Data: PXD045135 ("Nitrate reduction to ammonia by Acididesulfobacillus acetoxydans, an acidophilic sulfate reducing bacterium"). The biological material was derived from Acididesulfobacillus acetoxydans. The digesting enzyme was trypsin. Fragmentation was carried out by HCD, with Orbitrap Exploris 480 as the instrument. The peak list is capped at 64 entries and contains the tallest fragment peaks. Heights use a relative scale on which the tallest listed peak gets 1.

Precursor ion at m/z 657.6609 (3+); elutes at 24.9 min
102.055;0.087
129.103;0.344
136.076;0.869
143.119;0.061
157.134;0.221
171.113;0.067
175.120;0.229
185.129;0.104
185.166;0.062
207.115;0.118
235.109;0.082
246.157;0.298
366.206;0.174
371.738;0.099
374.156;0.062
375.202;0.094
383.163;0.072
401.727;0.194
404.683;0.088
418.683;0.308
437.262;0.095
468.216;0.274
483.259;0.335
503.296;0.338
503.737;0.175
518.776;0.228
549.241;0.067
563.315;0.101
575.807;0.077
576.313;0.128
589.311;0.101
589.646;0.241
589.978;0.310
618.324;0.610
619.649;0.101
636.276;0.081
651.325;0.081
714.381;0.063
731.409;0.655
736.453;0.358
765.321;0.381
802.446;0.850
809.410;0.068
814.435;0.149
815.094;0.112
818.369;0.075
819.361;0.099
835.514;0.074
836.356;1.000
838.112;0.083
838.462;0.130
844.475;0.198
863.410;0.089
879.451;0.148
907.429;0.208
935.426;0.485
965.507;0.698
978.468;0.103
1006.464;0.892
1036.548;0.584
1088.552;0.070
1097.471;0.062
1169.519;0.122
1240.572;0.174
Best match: DRNYSEAVAYAIDKEAR (prob. 99%)
Modifications: none
Elemental formula: C84H131N25O30
Calculated mass: 1969.9494 Da
Mass error: +5.8 ppm
Intensity explained: 77%
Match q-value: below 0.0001
Protein match: ATP-dependent zinc metalloprotease FtsH (ftsH, A0A8S0W6J9)
Order not fixed by the main ion series: D1-Y4
Annotation: 836.36 -> b7 | 1006.46 -> b9 | 136.08 -> Y immonium | 802.45 -> y7 | 965.51 -> y8 | 731.41 -> y6 | 618.32 -> y5 | 1036.55 -> y9 | 935.43 -> b8 | 765.32 -> b6 | 503.30 -> y4 | 483.26 -> y8 2+ | 418.68 -> b7 2+ | 246.16 -> y2 | 468.22 -> b8 2+ | 175.12 -> y1 | 518.78 -> y9 2+ | 157.13 -> int. AI-CO | 907.43 -> a8 | 401.73 -> y7 2+ | 503.74 -> b9 2+ | 366.21 -> y6 2+ | 1240.57 -> b11 | 1169.52 -> b10 | 207.12 -> int. AY-CO | 185.13 -> int. AI | 978.47 -> a9 | 375.20 -> y3 | 863.41 -> b15 2+ | 102.06 -> E immonium | 235.11 -> int. AY | 636.28 -> b5 | 383.16 -> b6 2+ | 549.24 -> b4 | 171.11 -> int. AV | 714.38 -> y6-NH3 | 374.16 -> b6-H2O 2+ | 143.12 -> int. AV-CO